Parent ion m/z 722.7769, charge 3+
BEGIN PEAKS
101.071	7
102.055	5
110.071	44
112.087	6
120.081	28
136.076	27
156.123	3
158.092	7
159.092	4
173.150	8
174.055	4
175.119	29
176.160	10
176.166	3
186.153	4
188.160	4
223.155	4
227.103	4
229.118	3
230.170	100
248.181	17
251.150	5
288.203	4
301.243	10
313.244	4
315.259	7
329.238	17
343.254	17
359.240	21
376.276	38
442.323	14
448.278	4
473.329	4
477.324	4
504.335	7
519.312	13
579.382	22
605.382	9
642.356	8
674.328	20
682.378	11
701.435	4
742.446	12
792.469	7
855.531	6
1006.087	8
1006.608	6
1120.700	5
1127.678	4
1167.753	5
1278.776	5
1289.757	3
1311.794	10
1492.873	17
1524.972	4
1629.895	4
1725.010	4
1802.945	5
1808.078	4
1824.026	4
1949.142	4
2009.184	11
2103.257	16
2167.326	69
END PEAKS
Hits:
1) (+229.16)-VLHYLAIQK(+229.16)PADLAR: 0.99
Modifications: a TMT 6/10/11-plex tag on the N-terminus and a TMT 6/10/11-plex tag on K9; Chemical formula: C95[13C]8H170N24[15N]2O24; Mass error: -0.1 ppm; Explained intensity: 46%; Bond coverage: 9 of 14; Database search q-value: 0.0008; Species: Homo sapiens; Observed mass: 2165.309 Da; Order not shown by the fragments: A6-I7, Q8-K9, P10-D12, L13-A14
Fragment matches:
BEGIN PEAKS
101.071	7 (imm Q)
102.055	5 (none)
110.071	44 (imm H)
112.087	6 (imm R-NH3)
120.081	28 (none)
136.076	27 (imm Y)
156.123	3 (none)
158.092	7 (y(1)-NH3)
159.092	4 (none)
173.150	8 (none)
174.055	4 (none)
175.119	29 (y(1))
176.160	10 (none)
176.166	3 (none)
186.153	4 (none)
188.160	4 (none)
223.155	4 (none)
227.103	4 (none)
229.118	3 (none)
230.170	100 (tag ion)
248.181	17 (none)
251.150	5 (none)
288.203	4 (none)
301.243	10 (a(1))
313.244	4 (none)
315.259	7 (none)
329.238	17 (b(1))
343.254	17 (none)
359.240	21 (y(3))
376.276	38 (none)
442.323	14 (b(2))
448.278	4 (none)
473.329	4 (none)
477.324	4 (none)
504.335	7 (none)
519.312	13 (none)
579.382	22 (b(3))
605.382	9 (none)
642.356	8 (y(6))
674.328	20 (none)
682.378	11 (none)
701.435	4 (none)
742.446	12 (b(4))
792.469	7 (none)
855.531	6 (b(5))
1006.087	8 (none)
1006.608	6 (none)
1120.700	5 (none)
1127.678	4 (y(8))
1167.753	5 (none)
1278.776	5 (none)
1289.757	3 (none)
1311.794	10 (y(10))
1492.873	17 (none)
1524.972	4 (b(9))
1629.895	4 (none)
1725.010	4 (y(13))
1802.945	5 (none)
1808.078	4 (b(12))
1824.026	4 (none)
1949.142	4 (none)
2009.184	11 (none)
2103.257	16 (none)
2167.326	69 (none)
END PEAKS

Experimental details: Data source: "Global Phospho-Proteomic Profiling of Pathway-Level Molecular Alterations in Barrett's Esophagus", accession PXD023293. Organism of origin: Homo sapiens. The proteins underwent trypsin digestion. Source instrument: Q Exactive HF-X. Where isotope peaks gave a fragment's charge, it was converted to its singly charged m/z.